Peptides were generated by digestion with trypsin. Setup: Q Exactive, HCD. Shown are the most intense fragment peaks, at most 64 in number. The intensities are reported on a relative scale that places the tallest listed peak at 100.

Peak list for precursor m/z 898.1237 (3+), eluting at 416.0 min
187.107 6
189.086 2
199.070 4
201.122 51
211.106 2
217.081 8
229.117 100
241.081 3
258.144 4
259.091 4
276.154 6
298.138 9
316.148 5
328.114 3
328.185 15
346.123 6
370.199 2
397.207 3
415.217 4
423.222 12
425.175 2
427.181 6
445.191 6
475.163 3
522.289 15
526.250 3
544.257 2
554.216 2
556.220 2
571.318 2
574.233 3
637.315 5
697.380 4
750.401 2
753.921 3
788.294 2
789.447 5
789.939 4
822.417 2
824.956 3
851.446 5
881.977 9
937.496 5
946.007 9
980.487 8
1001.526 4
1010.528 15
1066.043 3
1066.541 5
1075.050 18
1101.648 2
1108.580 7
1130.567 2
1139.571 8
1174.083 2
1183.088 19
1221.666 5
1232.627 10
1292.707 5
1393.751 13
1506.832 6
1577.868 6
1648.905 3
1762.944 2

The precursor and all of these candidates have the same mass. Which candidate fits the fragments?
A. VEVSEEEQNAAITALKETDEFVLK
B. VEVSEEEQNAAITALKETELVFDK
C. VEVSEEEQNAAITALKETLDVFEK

The answer is C.

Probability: 99%
Peak labels: 187.107 [int(VS)], 189.086 [int(SE-CO)], 199.070 [int(SE-H2O)], 201.122 [a2], 211.106 [b2-H2O], 217.081 [int(SE)], 229.117 [b2], 241.081 [int(EE-H2O)], 258.144 [y2-H2O], 259.091 [int(EE)], 276.154 [y2], 298.138 [int(EVS-H2O)], 316.148 [int(EVS)], 328.114 [int(SEE-H2O)], 328.185 [b3], 346.123 [int(SEE)], 397.207 [b4-H2O], 415.217 [b4], 423.222 [y3], 445.191 [int(EVSE)], 475.163 [int(SEEE)], 522.289 [y4], 526.250 [b5-H2O], 544.257 [b5], 637.315 [y5], 697.380 [y12++], 750.401 [y6], 753.921 [y13++], 824.956 [y15++], 851.446 [y7], 881.977 [y16++], 937.496 [y17-NH3++], 946.007 [y17++], 980.487 [y8], 1001.526 [y18-H2O++], 1010.528 [y18++], 1066.043 [y19-H2O++], 1066.541 [y19-NH3++], 1075.050 [y19++], 1108.580 [y9], 1130.567 [y20-H2O++], 1139.571 [y20++], 1174.083 [y21-H2O++], 1183.088 [y21++], 1221.666 [y10], 1232.627 [y22++], 1292.707 [y11], 1393.751 [y12], 1506.832 [y13], 1577.868 [y14], 1648.905 [y15], 1762.944 [y16]